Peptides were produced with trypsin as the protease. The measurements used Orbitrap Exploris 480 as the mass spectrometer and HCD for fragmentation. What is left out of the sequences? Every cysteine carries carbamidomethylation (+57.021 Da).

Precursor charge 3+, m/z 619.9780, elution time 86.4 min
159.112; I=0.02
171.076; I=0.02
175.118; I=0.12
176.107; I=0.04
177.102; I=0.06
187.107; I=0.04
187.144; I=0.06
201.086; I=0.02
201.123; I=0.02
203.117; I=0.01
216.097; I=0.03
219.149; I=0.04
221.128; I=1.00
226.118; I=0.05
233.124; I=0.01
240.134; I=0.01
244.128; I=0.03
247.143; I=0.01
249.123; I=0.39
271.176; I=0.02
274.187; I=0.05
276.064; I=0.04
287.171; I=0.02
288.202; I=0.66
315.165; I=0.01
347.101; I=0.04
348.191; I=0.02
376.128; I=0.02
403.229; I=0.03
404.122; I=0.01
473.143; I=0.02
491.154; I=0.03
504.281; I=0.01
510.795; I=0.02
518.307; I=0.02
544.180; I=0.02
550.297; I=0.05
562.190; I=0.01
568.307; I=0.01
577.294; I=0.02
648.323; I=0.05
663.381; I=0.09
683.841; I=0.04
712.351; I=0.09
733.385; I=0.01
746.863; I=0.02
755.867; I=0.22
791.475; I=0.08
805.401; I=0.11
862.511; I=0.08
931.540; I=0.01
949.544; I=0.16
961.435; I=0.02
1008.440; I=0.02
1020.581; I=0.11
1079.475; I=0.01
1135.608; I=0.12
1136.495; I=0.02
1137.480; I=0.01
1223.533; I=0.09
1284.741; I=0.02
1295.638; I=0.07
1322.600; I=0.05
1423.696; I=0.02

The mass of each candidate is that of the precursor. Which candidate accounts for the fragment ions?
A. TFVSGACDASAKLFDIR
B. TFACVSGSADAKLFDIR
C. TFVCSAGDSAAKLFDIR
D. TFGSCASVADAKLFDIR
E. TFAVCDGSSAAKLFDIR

A

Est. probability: 0.99
Annotation: [(175.118, "y1"), (288.202, "y2"), (403.229, "y3"), (550.297, "y4"), (663.381, "y5"), (791.475, "y6"), (862.511, "y7"), (949.544, "y8"), (1020.581, "y9"), (510.795, "y9^2+"), (1135.608, "y10"), (568.307, "y10^2+"), (1295.638, "y11"), (648.323, "y11^2+"), (683.841, "y12^2+"), (1423.696, "y13"), (712.351, "y13^2+"), (755.867, "y14^2+"), (805.401, "y15^2+"), (249.123, "b2"), (348.191, "b3"), (271.176, "y2-17"), (931.540, "y8-18"), (746.863, "y14-18^2+"), (221.128, "a2"), (159.112, "internal VS-28"), (187.107, "internal VS"), (216.097, "internal SGA"), (219.149, "internal FV-28"), (226.118, "internal VSG-18"), (244.128, "internal VSG"), (247.143, "internal FV"), (276.064, "internal CD"), (287.171, "internal SAK"), (315.165, "internal VSGA"), (347.101, "internal ACD"), (376.128, "internal SGAC"), (404.122, "internal GACD"), (504.281, "internal KLFD")]